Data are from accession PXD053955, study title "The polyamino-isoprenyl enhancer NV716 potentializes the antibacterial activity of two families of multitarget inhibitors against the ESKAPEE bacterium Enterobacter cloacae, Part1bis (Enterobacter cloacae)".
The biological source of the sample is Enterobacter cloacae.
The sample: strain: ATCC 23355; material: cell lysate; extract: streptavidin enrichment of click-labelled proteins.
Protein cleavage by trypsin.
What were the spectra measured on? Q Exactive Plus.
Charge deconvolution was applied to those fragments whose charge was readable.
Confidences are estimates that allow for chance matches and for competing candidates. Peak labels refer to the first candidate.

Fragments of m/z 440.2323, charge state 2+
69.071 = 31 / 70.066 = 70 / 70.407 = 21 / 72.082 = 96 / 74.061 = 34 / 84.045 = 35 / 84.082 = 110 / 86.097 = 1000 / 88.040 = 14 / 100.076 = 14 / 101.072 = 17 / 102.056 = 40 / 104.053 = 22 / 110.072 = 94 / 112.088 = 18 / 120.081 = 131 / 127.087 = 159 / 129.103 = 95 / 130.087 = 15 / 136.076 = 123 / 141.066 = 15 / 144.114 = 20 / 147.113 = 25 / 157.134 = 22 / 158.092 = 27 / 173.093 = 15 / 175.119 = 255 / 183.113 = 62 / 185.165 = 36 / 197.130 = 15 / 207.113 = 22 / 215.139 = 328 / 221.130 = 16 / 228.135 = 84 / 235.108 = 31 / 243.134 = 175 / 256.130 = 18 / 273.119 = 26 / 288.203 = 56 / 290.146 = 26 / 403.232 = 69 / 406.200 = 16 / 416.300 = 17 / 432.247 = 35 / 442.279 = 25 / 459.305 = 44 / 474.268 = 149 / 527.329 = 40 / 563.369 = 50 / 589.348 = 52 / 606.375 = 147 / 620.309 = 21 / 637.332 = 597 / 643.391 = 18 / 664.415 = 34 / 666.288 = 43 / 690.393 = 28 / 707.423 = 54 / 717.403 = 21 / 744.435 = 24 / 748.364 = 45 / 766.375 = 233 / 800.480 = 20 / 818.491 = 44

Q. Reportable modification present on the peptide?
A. No modification to report.

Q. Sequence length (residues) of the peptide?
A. Length: 7 residues.

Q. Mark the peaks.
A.
84.05,imm. E-H2O
86.10,imm. L/I
88.04,imm. D
102.06,imm. E
112.09,imm. R-NH3
136.08,imm. Y
158.09,y1-NH3
175.12,y1
207.11,YA-CO internal
215.14,a2
235.11,YA internal
243.13,b2
273.12,y2-NH3
290.15,y2
403.23,y3
406.20,b3
474.27,y4
620.31,y5-NH3
637.33,y5
748.36,y6-H2O
766.38,y6

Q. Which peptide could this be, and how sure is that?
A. IEYAIDR, probability 99%

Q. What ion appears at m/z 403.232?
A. For m/z 403.232, the assignment is y3: the last 3 residues (IDR), charge 1+.

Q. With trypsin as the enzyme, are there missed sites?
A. The peptide contains none.